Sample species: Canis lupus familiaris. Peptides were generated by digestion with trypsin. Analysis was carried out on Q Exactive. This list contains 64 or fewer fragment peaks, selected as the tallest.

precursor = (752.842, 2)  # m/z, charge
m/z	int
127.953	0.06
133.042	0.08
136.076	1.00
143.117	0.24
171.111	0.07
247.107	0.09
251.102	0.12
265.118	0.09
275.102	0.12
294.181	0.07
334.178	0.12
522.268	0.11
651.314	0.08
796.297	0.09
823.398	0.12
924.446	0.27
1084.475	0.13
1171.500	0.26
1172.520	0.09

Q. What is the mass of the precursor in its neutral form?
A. Using (m/z − 1.00728) × 2, the mass is 1503.669 Da.

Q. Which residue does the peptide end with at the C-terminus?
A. K (lysine).

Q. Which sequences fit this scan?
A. GLYSC(cam)TATENNFK, confident

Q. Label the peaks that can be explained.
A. 294.181 y2; 522.268 y4; 651.314 y5; 823.398 y7; 924.446 y8; 1084.475 y9; 1171.500 y10; 171.111 b2; 334.178 b3; 143.117 a2; 251.102 int(YS); 133.042 immonium C(cam); 136.076 immonium Y

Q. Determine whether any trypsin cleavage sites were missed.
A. Zero missed sites.

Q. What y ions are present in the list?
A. y2, y4, y5, y7, y8, y9 and y10.

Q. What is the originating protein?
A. Semaphorin 3F (SEMA3F, A0A8C0N197), residues 674 to 686.

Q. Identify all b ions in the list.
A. b2 and b3.